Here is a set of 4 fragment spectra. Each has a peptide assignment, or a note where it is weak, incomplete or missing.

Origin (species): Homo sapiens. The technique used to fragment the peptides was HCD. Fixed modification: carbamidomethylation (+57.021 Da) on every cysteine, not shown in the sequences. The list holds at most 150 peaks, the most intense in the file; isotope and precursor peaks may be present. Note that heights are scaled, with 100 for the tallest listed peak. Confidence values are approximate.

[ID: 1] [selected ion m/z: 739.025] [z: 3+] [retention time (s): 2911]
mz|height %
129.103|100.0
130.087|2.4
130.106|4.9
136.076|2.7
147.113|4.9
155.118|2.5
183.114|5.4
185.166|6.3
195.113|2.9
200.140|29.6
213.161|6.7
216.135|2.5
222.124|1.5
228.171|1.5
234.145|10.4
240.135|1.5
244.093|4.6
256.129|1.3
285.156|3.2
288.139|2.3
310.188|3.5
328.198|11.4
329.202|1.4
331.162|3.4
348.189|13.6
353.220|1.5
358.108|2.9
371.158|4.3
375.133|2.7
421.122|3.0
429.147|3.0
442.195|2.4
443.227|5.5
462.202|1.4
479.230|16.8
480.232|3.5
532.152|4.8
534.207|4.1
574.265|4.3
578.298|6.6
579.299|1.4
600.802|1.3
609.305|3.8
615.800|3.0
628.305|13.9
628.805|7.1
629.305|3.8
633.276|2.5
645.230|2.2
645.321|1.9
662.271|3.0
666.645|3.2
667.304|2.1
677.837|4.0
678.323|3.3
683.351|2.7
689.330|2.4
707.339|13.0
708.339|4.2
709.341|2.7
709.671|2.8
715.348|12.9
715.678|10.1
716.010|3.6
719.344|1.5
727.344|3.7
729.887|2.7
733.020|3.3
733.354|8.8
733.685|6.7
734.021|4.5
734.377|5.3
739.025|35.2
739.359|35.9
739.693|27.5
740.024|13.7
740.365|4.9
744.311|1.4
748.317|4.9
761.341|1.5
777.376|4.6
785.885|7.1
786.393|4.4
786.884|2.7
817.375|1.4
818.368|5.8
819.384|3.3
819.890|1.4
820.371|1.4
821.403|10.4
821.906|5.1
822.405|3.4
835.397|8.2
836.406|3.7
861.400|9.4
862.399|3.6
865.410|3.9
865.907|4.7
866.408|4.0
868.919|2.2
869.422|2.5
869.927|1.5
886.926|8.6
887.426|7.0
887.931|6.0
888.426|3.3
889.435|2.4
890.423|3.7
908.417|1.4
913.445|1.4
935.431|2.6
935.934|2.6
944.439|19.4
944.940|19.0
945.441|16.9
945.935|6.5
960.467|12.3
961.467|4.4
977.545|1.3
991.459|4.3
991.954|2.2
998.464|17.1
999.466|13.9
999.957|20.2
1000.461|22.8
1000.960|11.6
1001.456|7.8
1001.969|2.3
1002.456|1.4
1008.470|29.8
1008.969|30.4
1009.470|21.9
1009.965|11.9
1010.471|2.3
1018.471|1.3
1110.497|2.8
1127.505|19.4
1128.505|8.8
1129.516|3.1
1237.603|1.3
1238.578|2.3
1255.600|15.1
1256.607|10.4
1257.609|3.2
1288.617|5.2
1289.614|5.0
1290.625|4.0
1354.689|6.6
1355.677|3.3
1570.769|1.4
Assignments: 129.103 y1-18; 130.087 y1-17; 130.106 y1-18 isotope; 136.076 imm. Y; 147.113 y1; 216.135 y2-18; 234.145 y2; 240.135 b2-17; 331.162 y3-17; 348.189 y3; 375.133 internal QDM; 462.202 y4-17; 479.230 y4; 480.232 y4 isotope; 574.265 b5; 578.298 y5; 579.299 y5 isotope; 609.305 b10^2+; 628.305 y10^2+; 628.805 y10^2+ isotope; 629.305 y10^2+ 2nd isotope; 689.330 y6-18; 707.339 y6; 708.339 y6 isotope; 709.341 y6 2nd isotope; 733.020 precursor-18^3+; 733.354 precursor-17^3+; 733.685 precursor-17^3+ isotope; 734.021 precursor-17^3+ 2nd isotope; 739.025 precursor^3+; 739.359 precursor^3+ isotope; 739.693 precursor^3+ 2nd isotope; 740.024 precursor^3+ 3rd isotope; 818.368 y7-17; 819.384 b13^2+; 819.890 b13^2+ isotope; 821.403 y13^2+; 821.906 y13^2+ isotope; 822.405 y13^2+ 2nd isotope; 835.397 y7; 836.406 y7 isotope; 868.919 b14^2+; 869.422 b14^2+ isotope; 869.927 b14^2+ 2nd isotope; 913.445 y15-18^2+; 960.467 b8; 961.467 b8 isotope; 991.459 b16^2+; 991.954 b16^2+ isotope; 998.464 y8; 999.466 y8 isotope; 1127.505 y9; 1128.505 y9 isotope; 1129.516 y9 2nd isotope; 1237.603 y10-18; 1238.578 y10-17; 1255.600 y10; 1256.607 y10 isotope; 1257.609 y10 2nd isotope
Peptide matches: {"KQDMACLLKEYQEVMNSK": "strong", "KQDAMCLLKEYQEVMNSK": "very weak"}
Mods: only the fixed ones
Theoretical neutral mass: 2214.0483 Da
Intensity explained: 50%
Measured neutral mass: 2214.053 Da
Residues the ladder does not order: K1-A5, C6-L8

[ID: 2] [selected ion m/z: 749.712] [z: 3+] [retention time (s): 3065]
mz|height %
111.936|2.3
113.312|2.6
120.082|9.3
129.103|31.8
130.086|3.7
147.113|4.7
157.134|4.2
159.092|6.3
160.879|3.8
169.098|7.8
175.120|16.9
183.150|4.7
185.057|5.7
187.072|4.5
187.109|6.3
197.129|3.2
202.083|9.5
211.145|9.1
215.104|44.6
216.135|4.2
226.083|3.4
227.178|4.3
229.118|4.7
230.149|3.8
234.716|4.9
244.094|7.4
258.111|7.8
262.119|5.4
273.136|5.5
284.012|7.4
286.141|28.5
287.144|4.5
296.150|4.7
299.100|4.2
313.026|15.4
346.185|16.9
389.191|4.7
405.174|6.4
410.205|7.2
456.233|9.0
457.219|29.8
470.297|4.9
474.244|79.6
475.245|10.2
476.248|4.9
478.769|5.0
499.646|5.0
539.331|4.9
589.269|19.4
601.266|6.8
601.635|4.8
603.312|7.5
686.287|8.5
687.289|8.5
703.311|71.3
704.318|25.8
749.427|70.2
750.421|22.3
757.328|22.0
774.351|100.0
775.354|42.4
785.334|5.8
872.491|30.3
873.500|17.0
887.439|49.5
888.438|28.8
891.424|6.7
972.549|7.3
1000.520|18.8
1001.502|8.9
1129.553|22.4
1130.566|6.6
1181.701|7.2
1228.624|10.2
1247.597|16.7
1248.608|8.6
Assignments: 120.082 imm. F; 175.120 y1; 227.178 internal II; 229.118 internal VE; 244.094 internal DQ; 346.185 y3; 456.233 y4-18; 457.219 y4-17; 474.244 y4; 475.245 y4 isotope; 476.248 y4 2nd isotope; 589.269 y5; 686.287 y6-17; 703.311 y6; 704.318 y6 isotope; 757.328 y7-17; 774.351 y7; 775.354 y7 isotope; 887.439 y8; 888.438 y8 isotope; 1000.520 y9; 1001.502 b9-18; 1129.553 y10; 1130.566 y10 isotope; 1228.624 y11; 1247.597 b11; 1248.608 b11 isotope
Peptide matches: {"CVGVFKN[Deamidated]GRVEIIANDQGNR": "moderate", "CVGVFKNGRVEIIANDQGNR selected as M+1": "very weak", "CVGVFKNGR[Deamidated]VEIIANDQGNR": "very weak"}
Source protein: Endoplasmic reticulum chaperone BiP (HSPA5, P11021)
Protein positions: 41-60
Measured neutral mass: 2246.114 Da

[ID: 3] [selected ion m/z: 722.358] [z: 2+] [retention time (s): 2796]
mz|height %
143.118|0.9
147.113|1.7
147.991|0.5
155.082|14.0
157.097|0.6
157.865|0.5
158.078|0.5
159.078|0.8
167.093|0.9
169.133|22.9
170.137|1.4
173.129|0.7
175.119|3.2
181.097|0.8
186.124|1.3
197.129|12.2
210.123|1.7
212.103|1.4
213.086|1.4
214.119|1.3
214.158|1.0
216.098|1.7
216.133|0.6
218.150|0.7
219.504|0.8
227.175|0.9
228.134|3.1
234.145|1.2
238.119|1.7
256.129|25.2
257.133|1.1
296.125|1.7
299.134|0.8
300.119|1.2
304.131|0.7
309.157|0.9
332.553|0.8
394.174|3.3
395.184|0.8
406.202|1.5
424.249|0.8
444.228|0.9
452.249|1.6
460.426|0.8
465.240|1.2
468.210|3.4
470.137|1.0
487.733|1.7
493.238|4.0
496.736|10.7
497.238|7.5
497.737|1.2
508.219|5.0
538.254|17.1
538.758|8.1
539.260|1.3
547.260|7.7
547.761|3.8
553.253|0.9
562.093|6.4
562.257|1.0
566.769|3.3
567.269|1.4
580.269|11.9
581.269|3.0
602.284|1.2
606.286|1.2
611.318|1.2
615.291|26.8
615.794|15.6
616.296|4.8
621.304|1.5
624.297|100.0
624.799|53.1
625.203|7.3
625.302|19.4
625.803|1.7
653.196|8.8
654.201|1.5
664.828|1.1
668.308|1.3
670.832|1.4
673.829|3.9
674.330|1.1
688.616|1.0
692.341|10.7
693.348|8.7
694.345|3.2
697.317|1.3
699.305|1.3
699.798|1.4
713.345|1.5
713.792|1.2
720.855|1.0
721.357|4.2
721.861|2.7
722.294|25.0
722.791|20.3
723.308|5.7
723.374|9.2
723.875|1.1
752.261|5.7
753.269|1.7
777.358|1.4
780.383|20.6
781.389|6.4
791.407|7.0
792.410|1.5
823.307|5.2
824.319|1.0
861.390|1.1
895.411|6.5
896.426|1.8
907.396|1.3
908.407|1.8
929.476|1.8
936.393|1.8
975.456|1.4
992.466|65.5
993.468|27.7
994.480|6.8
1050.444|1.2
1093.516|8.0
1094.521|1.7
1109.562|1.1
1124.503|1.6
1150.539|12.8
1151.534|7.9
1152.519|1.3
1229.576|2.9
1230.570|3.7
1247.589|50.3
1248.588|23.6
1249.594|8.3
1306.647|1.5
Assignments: 155.082 internal PG; 159.078 internal GT; 169.133 a2; 170.137 a2 isotope; 175.119 y1; 197.129 b2; 213.086 internal PD; 238.119 internal PGT-18; 256.129 internal PGT; 257.133 internal PGT isotope; 300.119 internal PDS; 406.202 y4; 452.249 b5; 468.210 internal PGTPD; 487.733 y10-18^2+; 493.238 y5; 496.736 y10^2+; 497.238 y10^2+ isotope; 497.737 y10^2+ 2nd isotope; 538.254 y11-18^2+; 538.758 y11-18^2+ isotope; 539.260 y11-18^2+ 2nd isotope; 547.260 y11^2+; 547.761 y11^2+ isotope; 562.257 y6-18; 566.769 y12-18^2+; 567.269 y12-18^2+ isotope; 580.269 y6; 581.269 y6 isotope; 615.291 y13-18^2+; 615.794 y13-18^2+ isotope; 616.296 y13-18^2+ 2nd isotope; 624.297 y13^2+; 624.799 y13^2+ isotope; 625.302 y13^2+ 2nd isotope; 625.803 y13^2+ 3rd isotope; 664.828 y14-18^2+; 673.829 y14^2+; 674.330 y14^2+ isotope; 713.345 precursor-18^2+; 780.383 y8; 781.389 y8 isotope; 895.411 y9; 992.466 y10; 993.468 y10 isotope; 994.480 y10 2nd isotope; 1093.516 y11; 1094.521 y11 isotope; 1150.539 y12; 1151.534 y12 isotope; 1229.576 y13-18; 1230.570 y13-17; 1247.589 y13; 1248.588 y13 isotope; 1249.594 y13 2nd isotope
Peptide matches: {"PVPGTPDSLSSGSSR": "very strong"}
Mods: none
Theoretical neutral mass: 1442.7001 Da
Intensity explained: 75%
Source protein: Stomatin-like protein 2, mitochondrial (STOML2, Q9UJZ1)
Protein positions: 323-337
Measured neutral mass: 1442.701 Da
Residues the ladder does not order: S8-L9, G12-S14

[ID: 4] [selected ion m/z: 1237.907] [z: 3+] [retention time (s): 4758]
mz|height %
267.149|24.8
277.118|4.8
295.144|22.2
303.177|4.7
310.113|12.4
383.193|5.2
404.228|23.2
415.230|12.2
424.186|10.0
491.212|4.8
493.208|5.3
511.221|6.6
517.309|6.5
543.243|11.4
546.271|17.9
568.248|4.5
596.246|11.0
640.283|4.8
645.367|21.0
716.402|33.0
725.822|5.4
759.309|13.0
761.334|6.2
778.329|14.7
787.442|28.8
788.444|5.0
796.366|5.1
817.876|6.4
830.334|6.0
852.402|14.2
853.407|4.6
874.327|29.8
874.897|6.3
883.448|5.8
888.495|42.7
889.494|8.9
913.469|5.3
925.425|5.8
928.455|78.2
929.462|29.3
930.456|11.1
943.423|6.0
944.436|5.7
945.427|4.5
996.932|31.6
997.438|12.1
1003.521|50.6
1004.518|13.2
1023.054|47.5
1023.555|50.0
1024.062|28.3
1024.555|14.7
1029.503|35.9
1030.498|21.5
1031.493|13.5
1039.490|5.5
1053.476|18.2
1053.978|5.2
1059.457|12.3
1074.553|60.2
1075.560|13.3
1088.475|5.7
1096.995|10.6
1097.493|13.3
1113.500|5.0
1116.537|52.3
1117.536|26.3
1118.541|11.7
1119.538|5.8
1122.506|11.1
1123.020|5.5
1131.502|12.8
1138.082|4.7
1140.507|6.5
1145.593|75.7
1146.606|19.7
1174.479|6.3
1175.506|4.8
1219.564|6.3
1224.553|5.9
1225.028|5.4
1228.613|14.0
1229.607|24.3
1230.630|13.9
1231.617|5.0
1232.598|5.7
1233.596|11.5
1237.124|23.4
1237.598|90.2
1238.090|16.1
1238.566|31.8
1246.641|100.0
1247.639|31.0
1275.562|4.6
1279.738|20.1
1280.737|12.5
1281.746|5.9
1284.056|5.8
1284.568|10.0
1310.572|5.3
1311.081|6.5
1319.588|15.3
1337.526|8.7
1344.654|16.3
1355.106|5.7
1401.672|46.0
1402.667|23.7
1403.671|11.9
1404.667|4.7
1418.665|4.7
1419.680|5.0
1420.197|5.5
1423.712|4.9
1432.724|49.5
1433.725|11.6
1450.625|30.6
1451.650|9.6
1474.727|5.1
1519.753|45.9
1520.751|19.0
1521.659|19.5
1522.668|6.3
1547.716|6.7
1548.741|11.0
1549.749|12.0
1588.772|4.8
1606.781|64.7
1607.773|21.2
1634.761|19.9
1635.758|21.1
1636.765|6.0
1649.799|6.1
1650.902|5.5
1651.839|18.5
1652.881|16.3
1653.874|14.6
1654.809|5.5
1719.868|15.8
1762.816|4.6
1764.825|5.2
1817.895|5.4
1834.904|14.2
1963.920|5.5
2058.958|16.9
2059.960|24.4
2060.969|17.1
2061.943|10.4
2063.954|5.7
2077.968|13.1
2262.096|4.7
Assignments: 303.177 y2; 310.113 b3; 404.228 y3; 517.309 y4; 568.248 a6; 596.246 b6; 645.367 y5; 716.402 y6; 725.822 b13^2+; 759.309 b7; 761.334 b14^2+; 787.442 y7; 788.444 y7 isotope; 817.876 b15^2+; 874.327 b8; 874.897 b16^2+; 888.495 y8; 889.494 y8 isotope; 996.932 b18^2+; 997.438 b18^2+ isotope; 1003.521 y9; 1004.518 y9 isotope; 1039.490 y19^2+; 1053.476 b19^2+; 1053.978 b19^2+ isotope; 1059.457 b10; 1074.553 y10; 1075.560 y10 isotope; 1088.475 b20-17^2+; 1096.995 b20^2+; 1097.493 b20^2+ isotope; 1131.502 b21-18^2+; 1140.507 b21^2+; 1145.593 y11; 1146.606 y11 isotope; 1174.479 b11; 1224.553 b22-18^2+; 1225.028 b22-17^2+; 1228.613 y12-18; 1229.607 y12-17; 1246.641 y12; 1247.639 y12 isotope; 1275.562 b23-17^2+; 1284.056 b23^2+; 1284.568 b23^2+ isotope; 1310.572 b24-18^2+; 1311.081 b24-18^2+ isotope; 1319.588 b24^2+; 1337.526 b12; 1355.106 b25^2+; 1419.680 y26^2+; 1432.724 y13; 1433.725 y13 isotope; 1450.625 b13; 1519.753 y14; 1520.751 y14 isotope; 1521.659 b14; 1522.668 b14 isotope; 1549.749 y28-18^2+; 1588.772 y15-18; 1606.781 y15; 1607.773 y15 isotope; 1634.761 b15; 1635.758 b15 isotope; 1636.765 b15 2nd isotope; 1719.868 y16; 1817.895 y17-17; 1834.904 y17; 1963.920 y18; 2059.960 y19-18; 2060.969 y19-18 isotope; 2077.968 y19; 2262.096 y21
Peptide matches: {"GHDQSAYDGKDYIALNEDLSSWTAADTAAQITQR": "very strong"}
Mods: none
Theoretical neutral mass: 3710.7085 Da
Intensity explained: 53%
Measured neutral mass: 3710.699 Da
Residues the ladder does not order: G1-D3, Q4-A6, G9-K10, Q33-R34